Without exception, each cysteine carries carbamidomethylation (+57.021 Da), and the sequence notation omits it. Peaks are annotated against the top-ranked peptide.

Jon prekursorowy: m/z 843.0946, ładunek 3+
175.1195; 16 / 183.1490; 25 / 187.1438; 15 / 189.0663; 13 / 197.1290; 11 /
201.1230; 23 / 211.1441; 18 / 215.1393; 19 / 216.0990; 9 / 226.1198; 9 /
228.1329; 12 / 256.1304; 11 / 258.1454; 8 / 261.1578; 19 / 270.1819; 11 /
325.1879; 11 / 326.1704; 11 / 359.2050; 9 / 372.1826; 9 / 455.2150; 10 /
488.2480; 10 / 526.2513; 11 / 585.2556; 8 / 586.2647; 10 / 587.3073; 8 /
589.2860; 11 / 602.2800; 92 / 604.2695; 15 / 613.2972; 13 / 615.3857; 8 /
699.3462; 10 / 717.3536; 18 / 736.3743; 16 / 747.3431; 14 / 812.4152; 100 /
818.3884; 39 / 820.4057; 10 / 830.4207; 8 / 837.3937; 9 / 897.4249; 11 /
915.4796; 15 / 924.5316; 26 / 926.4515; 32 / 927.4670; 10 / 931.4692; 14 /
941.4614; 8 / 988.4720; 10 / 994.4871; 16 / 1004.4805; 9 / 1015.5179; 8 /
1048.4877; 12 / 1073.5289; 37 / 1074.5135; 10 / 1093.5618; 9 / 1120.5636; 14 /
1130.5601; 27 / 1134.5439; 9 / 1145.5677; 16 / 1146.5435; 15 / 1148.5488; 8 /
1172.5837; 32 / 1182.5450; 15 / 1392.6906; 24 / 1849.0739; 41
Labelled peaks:
183.1490: internal-PL-CO
187.1438: a2
197.1290: b2-H2O
211.1441: internal-PL
215.1393: b2
261.1578: y2
325.1879: internal-NPL
326.1704: internal-LPD
372.1826: y3-H2O
455.2150: y8-NH3(2+)
585.2556: y5-NH3
586.2647: b5-H2O
602.2800: y5
604.2695: b5
699.3462: b6-H2O
717.3536: b6
812.4152: y7
926.4515: y8
941.4614: b8-H2O
1073.5289: y9
1145.5677: b10
1148.5488: y20-NH3(2+)
1172.5837: y10
Proposed sequence: TLCQTIIEEGPLVFNPLPDENK [0.90]
Modifications: only the fixed ones | Chemical formula: C112H179N27O37S | Calculated monoisotopic mass: 2526.2676 Da | Matched intensity: 48% | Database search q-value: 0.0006 | Protein's organism: Danio rerio | Observed mass: 2526.262 Da | Order not shown by the fragments: T1-L2, C3-T5, I7-G10, P11-L12, P16-L17, P18-E20, N21-K22

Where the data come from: Taxon: Danio rerio. Conditions of this sample: material: regenerating mandible tissue. Protease used: trypsin. MS/MS acquired on Q Exactive HF. Note that fragments of known charge are reported as if singly charged.